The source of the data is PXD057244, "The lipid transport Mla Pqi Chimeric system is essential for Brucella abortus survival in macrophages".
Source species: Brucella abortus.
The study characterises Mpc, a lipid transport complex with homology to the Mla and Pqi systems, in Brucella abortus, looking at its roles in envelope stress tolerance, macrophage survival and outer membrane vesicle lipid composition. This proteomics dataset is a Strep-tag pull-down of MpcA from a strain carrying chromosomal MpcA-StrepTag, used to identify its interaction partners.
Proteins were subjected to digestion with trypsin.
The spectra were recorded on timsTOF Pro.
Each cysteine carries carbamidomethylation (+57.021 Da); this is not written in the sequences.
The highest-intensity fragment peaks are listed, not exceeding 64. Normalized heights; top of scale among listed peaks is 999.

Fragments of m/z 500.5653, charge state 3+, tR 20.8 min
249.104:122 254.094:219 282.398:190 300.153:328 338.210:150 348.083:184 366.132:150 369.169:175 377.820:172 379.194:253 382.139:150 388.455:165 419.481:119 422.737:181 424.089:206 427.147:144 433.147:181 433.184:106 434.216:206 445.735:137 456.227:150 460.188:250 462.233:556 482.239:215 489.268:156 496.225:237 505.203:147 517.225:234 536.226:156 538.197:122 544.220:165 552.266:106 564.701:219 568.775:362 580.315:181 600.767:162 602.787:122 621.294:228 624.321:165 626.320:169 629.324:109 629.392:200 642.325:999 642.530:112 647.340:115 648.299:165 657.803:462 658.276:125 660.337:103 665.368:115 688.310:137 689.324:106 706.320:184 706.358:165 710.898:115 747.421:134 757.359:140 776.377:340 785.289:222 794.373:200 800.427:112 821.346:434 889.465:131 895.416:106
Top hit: GEILEHDPM[+15.9949]ASER
Probability: 90%
Other candidates: nothing close
Formula: C61H98N18O24S | Theoretical neutral mass: 1498.6722 Da | Cleavages seen: 5 of 12 | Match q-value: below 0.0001 | Precursor neutral mass: 1498.674 Da | Residues the ladder does not order: G1-I3, E5-H6, P8-M9, A10-R13
Peak assignments: b3 at 300.153 | y4 at 462.233 | y9²⁺ at 544.220 | y10-CH4SO²⁺ at 568.775 | y10²⁺ at 600.767 | y6-CH4SO at 642.325 | y11-H2O²⁺ at 648.299 | y6-H2O at 688.310 | y6 at 706.320 | b7 at 794.373 | y7 at 821.346